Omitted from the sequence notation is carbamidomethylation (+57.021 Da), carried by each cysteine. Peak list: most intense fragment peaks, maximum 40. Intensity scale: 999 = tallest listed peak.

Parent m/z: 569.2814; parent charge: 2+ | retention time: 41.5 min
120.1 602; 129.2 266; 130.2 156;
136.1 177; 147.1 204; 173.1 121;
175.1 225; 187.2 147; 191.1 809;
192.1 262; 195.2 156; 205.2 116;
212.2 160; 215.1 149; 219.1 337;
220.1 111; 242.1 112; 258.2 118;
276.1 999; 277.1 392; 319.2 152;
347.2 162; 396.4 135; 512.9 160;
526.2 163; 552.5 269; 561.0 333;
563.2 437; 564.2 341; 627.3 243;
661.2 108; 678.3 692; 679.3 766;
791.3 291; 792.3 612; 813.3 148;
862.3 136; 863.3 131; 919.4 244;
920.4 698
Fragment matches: [(175.1, "y(1) +R"), (563.2, "y(5)"), (678.3, "y(6) +N[Deamidated]"), (791.3, "y(7) +L"), (396.4, "y(7)++"), (919.4, "y(9) +GA"), (219.1, "b(2) +AF"), (347.2, "b(4) +GA"), (661.2, "y(6)-NH3"), (191.1, "a(2)"), (319.2, "a(4)"), (258.2, "b(3)-H2O or y(2)-H2O"), (276.1, "y(2) or b(3)"), (862.3, "b(9) or y(8)"), (120.1, "imm F")]
Plausible peptides: {"AFGALN[Deamidated]GTETR": 0.55}

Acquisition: The sample was obtained from Salmonella phage SPN3US. Experimental condition: material: cells; medium: M9CA medium with glucose. Digestion protease: trypsin. Acquisition instrument: Orbitrap Fusion Lumos. MS2 resolution: low (0.5 m/z tolerance).